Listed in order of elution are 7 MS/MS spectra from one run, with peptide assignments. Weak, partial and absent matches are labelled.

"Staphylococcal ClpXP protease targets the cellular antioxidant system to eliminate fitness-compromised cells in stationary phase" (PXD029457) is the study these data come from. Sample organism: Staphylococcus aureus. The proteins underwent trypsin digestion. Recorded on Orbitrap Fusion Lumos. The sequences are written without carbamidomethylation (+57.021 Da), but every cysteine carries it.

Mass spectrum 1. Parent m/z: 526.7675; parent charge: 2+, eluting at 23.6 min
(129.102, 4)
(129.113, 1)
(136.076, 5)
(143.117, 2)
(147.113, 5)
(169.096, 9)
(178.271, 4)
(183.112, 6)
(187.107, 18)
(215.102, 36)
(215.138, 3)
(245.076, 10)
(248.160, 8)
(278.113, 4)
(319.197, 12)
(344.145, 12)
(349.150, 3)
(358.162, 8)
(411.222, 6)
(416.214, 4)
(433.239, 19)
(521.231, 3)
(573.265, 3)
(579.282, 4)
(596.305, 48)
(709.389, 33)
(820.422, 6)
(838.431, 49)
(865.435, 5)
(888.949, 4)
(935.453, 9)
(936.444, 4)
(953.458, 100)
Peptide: VDELYNATK (99%)
Formula: C46H73N11O17; Bond coverage: 8 of 8; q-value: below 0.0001; Measured neutral mass: 1051.520 Da
Fragment ions:
ion	m/z
y1-H2O	129.102
imm. Y	136.076
y1	147.113
a2	187.107
b2	215.102
int(DE)	245.076
y2	248.160
int(YN)	278.113
y3	319.197
b3	344.145
int(YNA)	349.150
int(DEL)	358.162
y4-NH3	416.214
y4	433.239
y5-NH3	579.282
y5	596.305
y6	709.389
y7-H2O	820.422
y7	838.431
y8-H2O	935.453
y8	953.458

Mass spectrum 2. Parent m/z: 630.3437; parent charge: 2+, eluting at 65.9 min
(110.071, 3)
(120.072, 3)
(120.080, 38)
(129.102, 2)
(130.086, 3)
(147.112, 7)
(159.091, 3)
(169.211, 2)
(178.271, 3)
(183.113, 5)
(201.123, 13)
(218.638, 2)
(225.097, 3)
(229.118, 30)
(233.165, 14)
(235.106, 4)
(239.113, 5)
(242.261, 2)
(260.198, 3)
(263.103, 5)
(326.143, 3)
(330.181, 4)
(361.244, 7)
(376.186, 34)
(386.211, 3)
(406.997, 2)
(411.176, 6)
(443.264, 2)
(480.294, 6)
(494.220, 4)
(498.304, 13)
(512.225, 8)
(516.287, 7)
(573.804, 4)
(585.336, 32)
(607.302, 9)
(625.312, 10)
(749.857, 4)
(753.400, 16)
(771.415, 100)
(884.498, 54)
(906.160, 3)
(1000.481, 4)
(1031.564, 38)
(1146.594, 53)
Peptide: IDFIWSHTLK (99%)
Formula: C61H90N14O15; Bond coverage: 9 of 9; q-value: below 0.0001; Measured neutral mass: 1258.673 Da
Fragment ions:
ion	m/z
imm. H	110.071
imm. F	120.080
y1-H2O	129.102
y1-NH3	130.086
y1	147.112
imm. W	159.091
a2	201.123
int(SH)	225.097
b2	229.118
int(DF-CO)	235.106
int(HT)	239.113
y2	260.198
int(DF)	263.103
int(SHT)	326.143
y3	361.244
b3	376.186
y6^2	386.211
int(WSH)	411.176
y4-H2O	480.294
y4	498.304
int(WSHT)	512.225
y8^2	516.287
y9^2	573.804
y5	585.336
y6-H2O	753.400
y6	771.415
y7	884.498
b8	1000.481
y8	1031.564
y9	1146.594

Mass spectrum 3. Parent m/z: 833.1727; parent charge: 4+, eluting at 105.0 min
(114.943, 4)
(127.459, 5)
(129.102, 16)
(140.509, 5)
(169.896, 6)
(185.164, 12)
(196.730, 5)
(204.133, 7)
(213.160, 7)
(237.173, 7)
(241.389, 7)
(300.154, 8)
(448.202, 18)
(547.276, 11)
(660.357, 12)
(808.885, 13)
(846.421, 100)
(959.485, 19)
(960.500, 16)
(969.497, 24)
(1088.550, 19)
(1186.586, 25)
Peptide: GVTTWTAGLESPGHSHLLGSGPVEIGELVDEGK (60%); alternatively another sequence or form (40%)
Measured neutral mass: 3328.662 Da
Fragment ions:
ion	m/z
a2	129.102
int(LV-CO)	185.164
y2	204.133
int(LV)	213.160
int(GLE)	300.154
y4	448.202
y5	547.276
y6	660.357
y8	846.421
y9	959.485
y10	1088.550

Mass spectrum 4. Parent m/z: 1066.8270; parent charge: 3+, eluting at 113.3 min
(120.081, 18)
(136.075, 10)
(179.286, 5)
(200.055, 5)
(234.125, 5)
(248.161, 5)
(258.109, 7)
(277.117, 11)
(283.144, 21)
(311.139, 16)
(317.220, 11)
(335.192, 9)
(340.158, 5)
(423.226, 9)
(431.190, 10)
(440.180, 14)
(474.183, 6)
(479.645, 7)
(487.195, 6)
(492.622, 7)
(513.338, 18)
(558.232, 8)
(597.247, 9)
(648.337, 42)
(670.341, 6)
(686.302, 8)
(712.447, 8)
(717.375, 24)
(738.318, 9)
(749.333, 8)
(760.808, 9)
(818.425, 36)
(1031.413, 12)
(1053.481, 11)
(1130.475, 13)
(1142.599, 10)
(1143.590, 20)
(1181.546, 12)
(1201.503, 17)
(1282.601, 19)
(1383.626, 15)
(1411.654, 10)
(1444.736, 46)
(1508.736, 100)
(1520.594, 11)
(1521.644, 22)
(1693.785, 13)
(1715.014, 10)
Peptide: GIPGGQM[+15.9949]ANTEEVENFPGFEM[+15.9949]ITGPDLSTK (60%); alternatively another sequence or form (40%)
Measured neutral mass: 3197.459 Da
Fragment ions:
ion	m/z
imm. F	120.081
y2	248.161
y3	335.192
int(PGGQ)	340.158
int(PGFE)	431.190
int(NTEE)	474.183
int(PGGQM[+15.9949])	487.195
int(PGGQM[+15.9949]A)	558.232
y7	717.375
y8	818.425
y11-CH4SO	1143.590
b12	1201.503
y13	1411.654
y14-CH4SO	1444.736
y14	1508.736

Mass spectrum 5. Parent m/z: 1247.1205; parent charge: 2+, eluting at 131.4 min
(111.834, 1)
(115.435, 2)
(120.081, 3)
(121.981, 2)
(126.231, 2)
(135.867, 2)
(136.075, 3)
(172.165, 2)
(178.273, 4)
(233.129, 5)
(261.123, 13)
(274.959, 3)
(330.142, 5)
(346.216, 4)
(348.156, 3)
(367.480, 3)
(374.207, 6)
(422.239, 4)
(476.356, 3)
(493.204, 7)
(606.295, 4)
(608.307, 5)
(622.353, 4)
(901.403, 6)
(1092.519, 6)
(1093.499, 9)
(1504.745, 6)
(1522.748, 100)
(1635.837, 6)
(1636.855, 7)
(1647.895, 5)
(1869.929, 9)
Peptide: SYPYISFIPMTDDVELSLAGFK (90%)
Formula: C117H173N23O35S; Bond coverage: 6 of 21; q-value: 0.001; Measured neutral mass: 2492.226 Da
Fragment ions:
ion	m/z
imm. F	120.081
imm. Y	136.075
int(YP-CO)	233.129
int(YP)	261.123
b3-H2O	330.142
b3	348.156
int(PYI)	374.207
y4	422.239
b4-H2O	493.204
b5-H2O	606.295
int(PYISF)	608.307
y6	622.353
y14-H2O	1504.745
y14	1522.748
y15	1635.837
y17	1869.929

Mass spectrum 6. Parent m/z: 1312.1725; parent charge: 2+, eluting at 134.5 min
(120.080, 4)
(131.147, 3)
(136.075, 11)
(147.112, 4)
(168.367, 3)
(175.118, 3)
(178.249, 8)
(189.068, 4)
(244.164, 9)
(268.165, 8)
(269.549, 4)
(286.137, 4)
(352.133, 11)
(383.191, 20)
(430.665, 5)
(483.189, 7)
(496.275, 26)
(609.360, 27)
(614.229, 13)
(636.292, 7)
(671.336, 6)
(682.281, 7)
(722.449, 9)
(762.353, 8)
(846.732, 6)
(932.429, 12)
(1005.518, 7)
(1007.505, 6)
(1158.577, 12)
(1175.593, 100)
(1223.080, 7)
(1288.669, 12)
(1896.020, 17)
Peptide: MGYFDIPK[+42.0106]DLLIPITEVDNYPK (90%)
Formula: C123H187N25O36S; Bond coverage: 8 of 21; Measured neutral mass: 2622.330 Da
Fragment ions:
ion	m/z
imm. F	120.080
imm. Y	136.075
y1	147.112
b2	189.068
y2	244.164
int(PK[+42.0106])	268.165
int(K[+42.0106]D)	286.137
b3	352.133
int(PK[+42.0106]D)	383.191
int(GYFD)	483.189
int(DIPK[+42.0106])	496.275
int(PK[+42.0106]DLL)	609.360
b5	614.229
y5	636.292
y10-NH3	1158.577
y10	1175.593
y11	1288.669

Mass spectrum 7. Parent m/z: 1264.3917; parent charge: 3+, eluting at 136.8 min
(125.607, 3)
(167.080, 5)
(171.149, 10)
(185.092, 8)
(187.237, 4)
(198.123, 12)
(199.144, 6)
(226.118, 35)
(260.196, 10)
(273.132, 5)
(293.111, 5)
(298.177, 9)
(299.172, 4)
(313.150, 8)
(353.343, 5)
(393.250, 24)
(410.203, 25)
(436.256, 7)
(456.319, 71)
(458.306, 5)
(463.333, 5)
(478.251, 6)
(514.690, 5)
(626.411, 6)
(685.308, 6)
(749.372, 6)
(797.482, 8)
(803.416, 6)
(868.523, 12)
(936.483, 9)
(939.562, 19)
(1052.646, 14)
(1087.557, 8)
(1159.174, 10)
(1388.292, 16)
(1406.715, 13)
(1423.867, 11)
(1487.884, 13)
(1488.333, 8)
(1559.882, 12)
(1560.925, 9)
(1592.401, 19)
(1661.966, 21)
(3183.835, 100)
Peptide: VVPSPQPISIVELDSIETLITHGTLVIAAGGGGIPVIK (90%)
Formula: C173H292N42O52; Bond coverage: 9 of 37; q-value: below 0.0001; Measured neutral mass: 3790.153 Da
Fragment ions:
ion	m/z
int(PS-H2O)	167.080
a2	171.149
int(PS)	185.092
int(PQ-CO)	198.123
b2	199.144
int(PQ)	226.118
y2	260.196
int(PIS)	298.177
int(SPQ)	313.150
int(PSPQ)	410.203
int(PQPI)	436.256
y4	456.319
y9	797.482
y10	868.523
y11	939.562
y12	1052.646
y24^2	1159.174
y32^2	1592.401
y32	3183.835